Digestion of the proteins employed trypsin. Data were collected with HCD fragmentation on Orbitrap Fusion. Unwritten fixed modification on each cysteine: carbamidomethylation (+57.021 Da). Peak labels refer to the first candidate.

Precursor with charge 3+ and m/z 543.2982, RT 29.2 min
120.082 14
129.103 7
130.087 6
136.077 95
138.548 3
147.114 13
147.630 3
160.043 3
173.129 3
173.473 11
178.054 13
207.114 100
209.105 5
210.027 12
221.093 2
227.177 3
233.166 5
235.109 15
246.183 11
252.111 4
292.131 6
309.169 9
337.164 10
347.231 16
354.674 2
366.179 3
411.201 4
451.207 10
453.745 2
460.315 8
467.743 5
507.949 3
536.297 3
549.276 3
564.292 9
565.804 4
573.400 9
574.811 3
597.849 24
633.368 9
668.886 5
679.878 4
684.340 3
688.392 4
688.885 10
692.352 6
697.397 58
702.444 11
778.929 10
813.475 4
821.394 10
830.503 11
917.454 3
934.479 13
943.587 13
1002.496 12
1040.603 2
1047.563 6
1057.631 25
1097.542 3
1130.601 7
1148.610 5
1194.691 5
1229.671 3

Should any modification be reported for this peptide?
Modifications to report: none.

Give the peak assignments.
- y1+, 147.114
- y2+, 246.183
- y3+, 347.231
- y4+, 460.315
- y5+, 573.400
- y6+, 702.444
- y7+, 830.503
- y8+, 943.587
- y9+, 1057.631
- y10+, 1194.691
- y10++, 597.849
- y11++, 633.368
- y12++, 668.886
- y13++, 697.397
- y14++, 778.929
- b2+, 235.109
- b3+, 292.131
- y1-H2O+, 129.103
- y1-NH3+, 130.087
- y7-NH3+, 813.475
- y9-NH3+, 1040.603
- y13-H2O++, 688.392
- y13-NH3++, 688.885
- a2+, 207.114
- int AH, 209.105
- int YG, 221.093
- int LL, 227.177
- int HN, 252.111
- int GAAH, 337.164
- imm Y, 136.077

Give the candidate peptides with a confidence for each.
1) AYGAAHNLQELLTVK (prob. 99%)

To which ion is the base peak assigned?
The ion observed at m/z 207.114 is a2+. It represents the first 2 residues (AY), charge 1+, minus CO.

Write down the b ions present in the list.
b2 and b3.

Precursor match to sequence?
We calculate m/z 543.2983, so the error is -0.1 ppm.